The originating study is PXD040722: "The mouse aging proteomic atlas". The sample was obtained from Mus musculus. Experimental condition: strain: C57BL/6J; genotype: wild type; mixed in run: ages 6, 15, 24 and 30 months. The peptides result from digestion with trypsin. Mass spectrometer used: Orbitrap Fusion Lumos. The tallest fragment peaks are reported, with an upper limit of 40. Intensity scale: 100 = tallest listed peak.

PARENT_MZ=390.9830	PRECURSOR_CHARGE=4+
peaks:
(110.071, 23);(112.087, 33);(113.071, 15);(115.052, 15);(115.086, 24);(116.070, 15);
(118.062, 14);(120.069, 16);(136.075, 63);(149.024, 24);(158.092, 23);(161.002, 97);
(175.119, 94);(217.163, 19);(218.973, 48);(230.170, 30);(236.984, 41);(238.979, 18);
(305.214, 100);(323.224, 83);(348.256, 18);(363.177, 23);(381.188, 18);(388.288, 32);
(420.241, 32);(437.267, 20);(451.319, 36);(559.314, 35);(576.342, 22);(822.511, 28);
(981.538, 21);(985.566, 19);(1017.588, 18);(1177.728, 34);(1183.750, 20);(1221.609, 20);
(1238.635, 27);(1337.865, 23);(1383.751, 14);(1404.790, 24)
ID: [+304.2071]-DRYSAGK[+304.2071]R [almost certain, 98%]
PTMs: a TMTpro tag on the N-terminus and a TMTpro tag on K7; Elemental formula: C55[13C]14H115N17[15N]4O19; Theoretical neutral mass: 1559.9029 Da; Error: -0.0 ppm; Explained intensity: 35%; Bond coverage: 4 of 7; Source protein: Probable ATP-dependent RNA helicase DDX5 (Ddx5, Q61656); Taxon: Mus musculus; Measured neutral mass: 1559.903 Da
Assigned peaks: 112.087 = imm R-NH3, 136.075 = imm Y, 158.092 = y1-NH3, 175.119 = y1, 305.214 = whole tag, 420.241 = b1, 559.314 = b2-NH3, 576.342 = b2, 822.511 = y5, 985.566 = y6